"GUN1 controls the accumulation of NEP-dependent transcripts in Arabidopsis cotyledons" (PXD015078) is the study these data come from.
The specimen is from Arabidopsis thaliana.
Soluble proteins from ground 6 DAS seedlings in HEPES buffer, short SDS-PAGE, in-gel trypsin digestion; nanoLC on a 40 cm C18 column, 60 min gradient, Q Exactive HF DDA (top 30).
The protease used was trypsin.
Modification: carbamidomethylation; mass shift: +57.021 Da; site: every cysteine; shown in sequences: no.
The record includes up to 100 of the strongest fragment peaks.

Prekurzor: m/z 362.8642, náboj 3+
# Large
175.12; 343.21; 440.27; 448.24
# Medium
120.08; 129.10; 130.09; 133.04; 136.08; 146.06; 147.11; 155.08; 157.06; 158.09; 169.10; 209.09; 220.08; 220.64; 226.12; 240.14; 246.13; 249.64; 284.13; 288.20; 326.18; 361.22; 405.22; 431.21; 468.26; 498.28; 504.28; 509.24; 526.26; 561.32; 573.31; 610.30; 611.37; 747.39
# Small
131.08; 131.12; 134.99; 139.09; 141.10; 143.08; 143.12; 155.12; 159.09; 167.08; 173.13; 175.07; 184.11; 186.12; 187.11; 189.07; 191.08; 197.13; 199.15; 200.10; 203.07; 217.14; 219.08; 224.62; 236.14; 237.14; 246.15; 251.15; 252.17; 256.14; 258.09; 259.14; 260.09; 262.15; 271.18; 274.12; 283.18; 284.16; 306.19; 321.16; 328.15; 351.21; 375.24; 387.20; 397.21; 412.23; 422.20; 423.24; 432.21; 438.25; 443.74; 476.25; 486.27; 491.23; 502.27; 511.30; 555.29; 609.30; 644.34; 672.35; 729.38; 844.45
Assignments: 175.12 (y1+ +R) | 288.20 (y2+ +I) | 448.24 (y3+ +C) | 224.62 (y3++) | 561.32 (y4+ +I) | 747.39 (y6+ +GE) | 844.45 (y7+ +P) | 397.21 (b4+) | 526.26 (b5+ +E) | 158.09 (y1-NH3+) | 271.18 (y2-NH3+) | 431.21 (y3-NH3+) | 672.35 (y5-H2O+) | 729.38 (y6-H2O+) | 226.12 (b2-NH3+) | 509.24 (b5-NH3+) | 283.18 (int(KPG)) | 284.13 (int(PGE)) | 412.23 (int(KPGE)) | 133.04 (imm. C(cam))
Sequence: NKPGEICIR, very high, 99%
Modifications: only the fixed ones
Chemical formula: C45H79N15O14S
Calculated monoisotopic mass: 1085.5652 Da
Matched intensity: 34%
Cleavages seen: 7 of 8
Measured neutral mass: 1085.571 Da
Residues whose order the peaks leave open: N1-K2